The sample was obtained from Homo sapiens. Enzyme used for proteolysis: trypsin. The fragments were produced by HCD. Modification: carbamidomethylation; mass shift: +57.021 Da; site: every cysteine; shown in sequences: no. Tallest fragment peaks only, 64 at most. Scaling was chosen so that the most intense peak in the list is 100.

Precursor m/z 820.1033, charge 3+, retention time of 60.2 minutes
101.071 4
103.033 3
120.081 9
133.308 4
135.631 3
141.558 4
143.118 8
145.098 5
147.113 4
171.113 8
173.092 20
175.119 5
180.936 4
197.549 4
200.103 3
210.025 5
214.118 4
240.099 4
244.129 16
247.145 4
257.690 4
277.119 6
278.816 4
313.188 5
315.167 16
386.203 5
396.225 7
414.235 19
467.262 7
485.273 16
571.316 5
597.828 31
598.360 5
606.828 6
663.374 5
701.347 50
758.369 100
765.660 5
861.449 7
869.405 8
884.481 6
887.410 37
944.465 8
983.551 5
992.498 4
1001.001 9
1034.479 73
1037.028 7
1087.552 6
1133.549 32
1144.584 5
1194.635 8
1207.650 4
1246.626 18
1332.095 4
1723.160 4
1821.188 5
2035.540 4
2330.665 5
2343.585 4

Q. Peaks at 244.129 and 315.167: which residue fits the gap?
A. With a residue mass of 71.037, alanine (A) matches the gap of 71.038.

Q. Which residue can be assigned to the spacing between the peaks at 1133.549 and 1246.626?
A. The gap amounts to 113.077; the matching residue is leucine or isoleucine (L/I) at residue mass 113.084.

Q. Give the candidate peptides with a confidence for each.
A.
* TAAAVAIQSAVGTALVFEGPAEQEK, secure

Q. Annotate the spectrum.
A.
101.07 → immonium Q
120.08 → immonium F
143.12 → internal-AV-CO
145.10 → a2
147.11 → y1
171.11 → internal-AV
173.09 → b2
214.12 → internal-AAA
244.13 → b3
247.15 → internal-VF
277.12 → internal-FE
313.19 → internal-AIQ
315.17 → b4
386.20 → y3-H2O
396.23 → b5-H2O
414.24 → b5
467.26 → b6-H2O
485.27 → b6
598.36 → b7
701.35 → y6
758.37 → y7
869.41 → y8-H2O
884.48 → b10
887.41 → y8
983.55 → b11
1034.48 → y9
1133.55 → y10
1246.63 → y11

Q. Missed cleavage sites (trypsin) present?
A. Count: 0.

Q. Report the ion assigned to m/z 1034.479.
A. mz=1034.479; ion=y9; description=the last 9 residues (FEGPAEQEK), charge 1+

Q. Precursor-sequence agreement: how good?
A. Against the calculated m/z of 820.0990, the error is +5.3 ppm.